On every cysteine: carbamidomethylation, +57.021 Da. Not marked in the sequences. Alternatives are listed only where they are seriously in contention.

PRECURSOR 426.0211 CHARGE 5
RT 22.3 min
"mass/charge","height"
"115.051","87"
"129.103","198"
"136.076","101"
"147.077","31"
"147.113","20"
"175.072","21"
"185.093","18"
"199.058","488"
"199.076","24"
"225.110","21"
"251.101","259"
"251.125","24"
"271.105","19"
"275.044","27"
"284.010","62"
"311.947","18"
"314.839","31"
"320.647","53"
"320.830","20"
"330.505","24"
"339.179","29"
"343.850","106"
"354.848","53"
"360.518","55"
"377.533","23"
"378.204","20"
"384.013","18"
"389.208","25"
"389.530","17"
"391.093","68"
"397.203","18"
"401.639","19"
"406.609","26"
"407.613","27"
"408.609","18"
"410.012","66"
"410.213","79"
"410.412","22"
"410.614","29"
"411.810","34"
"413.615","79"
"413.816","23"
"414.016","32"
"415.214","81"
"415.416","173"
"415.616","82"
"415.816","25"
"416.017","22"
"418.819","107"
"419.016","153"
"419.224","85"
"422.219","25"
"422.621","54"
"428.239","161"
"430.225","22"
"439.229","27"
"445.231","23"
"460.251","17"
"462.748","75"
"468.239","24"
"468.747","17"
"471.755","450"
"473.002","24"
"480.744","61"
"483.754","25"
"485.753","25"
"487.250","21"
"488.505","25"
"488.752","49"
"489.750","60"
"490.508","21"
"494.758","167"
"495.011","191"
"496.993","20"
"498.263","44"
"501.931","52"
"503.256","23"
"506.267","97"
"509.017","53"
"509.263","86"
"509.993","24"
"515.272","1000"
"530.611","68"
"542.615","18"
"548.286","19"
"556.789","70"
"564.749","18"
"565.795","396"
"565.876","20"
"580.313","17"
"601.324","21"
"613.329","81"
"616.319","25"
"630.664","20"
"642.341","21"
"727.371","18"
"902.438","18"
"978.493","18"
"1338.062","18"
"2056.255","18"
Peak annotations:
m/z 147.113: y1
m/z 428.239: y7²⁺
m/z 471.755: y8²⁺
m/z 314.839: y8³⁺
m/z 515.272: y9²⁺
m/z 343.850: y9³⁺
m/z 565.795: y10²⁺
m/z 377.533: y10³⁺
m/z 616.319: y11²⁺
m/z 613.329: y16³⁺
m/z 642.341: y17³⁺
m/z 115.051: b2
m/z 129.103: y1-H2O
m/z 147.077: y2-NH3²⁺
m/z 462.748: y8-H2O²⁺
m/z 506.267: y9-H2O²⁺
m/z 556.789: y10-H2O²⁺
m/z 271.105: b4-H2O
m/z 439.229: b9-H2O²⁺
m/z 978.493: b10-H2O
m/z 489.750: b10-H2O²⁺
m/z 422.621: prec-NH3⁵⁺
m/z 175.072: internal SS
m/z 251.101: internal SY
m/z 136.076: imm. Y
Peptide: GGSSTIKYTTTSSSSRKSYK
Assignment confidence: 99%
Other contenders: none
Calculated mass: 2125.0651 Da
Precursor error: +1.9 ppm
Observed mass: 2125.069 Da

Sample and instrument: Sample origin: Homo sapiens. MS/MS fragmentation: HCD.